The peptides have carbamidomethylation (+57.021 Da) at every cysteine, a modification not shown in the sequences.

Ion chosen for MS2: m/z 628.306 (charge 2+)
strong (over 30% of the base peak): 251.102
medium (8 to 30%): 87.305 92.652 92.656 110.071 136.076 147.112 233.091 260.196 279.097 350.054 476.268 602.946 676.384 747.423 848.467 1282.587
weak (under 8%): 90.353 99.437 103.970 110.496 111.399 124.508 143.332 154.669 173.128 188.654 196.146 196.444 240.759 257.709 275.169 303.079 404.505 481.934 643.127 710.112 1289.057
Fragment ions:
147.112: y1
260.196: y2
476.268: y4
676.384: y6
747.423: y7
848.467: y8
279.097: b2
251.102: a2
136.076: imm Y
Top candidate: DYETASLSEIK
Confidence in the match: 99%
Calculated mass: 1254.5980 Da; Intensity explained: 51%; Bond coverage: 7 of 10; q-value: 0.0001; From protein: Actinin, alpha 1 (ACTN1, A0A671YBY3); Species: Sparus aurata; Measured neutral mass: 1254.597 Da; Residues the ladder does not order: D1-Y2, S6-L7, S8-E9

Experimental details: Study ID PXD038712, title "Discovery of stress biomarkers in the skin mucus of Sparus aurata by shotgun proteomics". The material is from Sparus aurata. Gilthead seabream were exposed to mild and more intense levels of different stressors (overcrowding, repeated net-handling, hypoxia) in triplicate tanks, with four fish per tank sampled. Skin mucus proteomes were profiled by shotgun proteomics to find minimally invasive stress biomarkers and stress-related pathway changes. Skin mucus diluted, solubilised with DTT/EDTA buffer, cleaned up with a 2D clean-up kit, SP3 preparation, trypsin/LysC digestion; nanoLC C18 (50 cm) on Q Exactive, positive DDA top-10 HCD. Conditions of this sample: material: skin mucus; treatment: hypoxia. The digest was prepared with trypsin. Source instrument: Q Exactive.